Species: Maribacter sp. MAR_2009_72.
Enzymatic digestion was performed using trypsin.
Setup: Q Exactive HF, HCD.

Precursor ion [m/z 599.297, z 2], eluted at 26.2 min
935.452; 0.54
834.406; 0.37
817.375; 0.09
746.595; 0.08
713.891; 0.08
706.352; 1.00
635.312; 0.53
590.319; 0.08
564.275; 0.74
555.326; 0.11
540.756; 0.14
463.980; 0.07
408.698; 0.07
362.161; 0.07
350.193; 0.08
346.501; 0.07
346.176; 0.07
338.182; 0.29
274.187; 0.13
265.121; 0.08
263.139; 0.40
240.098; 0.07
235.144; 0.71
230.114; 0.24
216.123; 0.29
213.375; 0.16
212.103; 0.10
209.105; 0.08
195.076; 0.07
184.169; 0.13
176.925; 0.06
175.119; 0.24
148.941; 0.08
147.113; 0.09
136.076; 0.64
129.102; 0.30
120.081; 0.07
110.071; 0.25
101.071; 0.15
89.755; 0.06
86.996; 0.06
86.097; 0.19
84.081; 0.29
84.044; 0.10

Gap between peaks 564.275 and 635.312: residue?
The residue matching the gap of 71.037 is alanine (A), residue mass 71.037.

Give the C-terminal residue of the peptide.
R = arginine.

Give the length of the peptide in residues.
10 residues.

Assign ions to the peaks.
[(175.119, "y1 +R"), (338.182, "y2 +Y"), (564.275, "y4 +PE"), (635.312, "y5 +A"), (706.352, "y6 +A"), (834.406, "y7 +Q"), (935.452, "y8 +T"), (263.139, "b2 +VY"), (817.375, "y7-NH3"), (408.698, "y7-H2O 2+"), (540.756, "y9-H2O 2+"), (346.176, "b3-H2O"), (235.144, "a2"), (212.103, "internal-TQ-H2O"), (230.114, "internal-TQ"), (84.044, "immonium E-H2O"), (101.071, "immonium Q"), (136.076, "immonium Y")]

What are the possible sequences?
VYTQAAPEYR
How sure: 0.99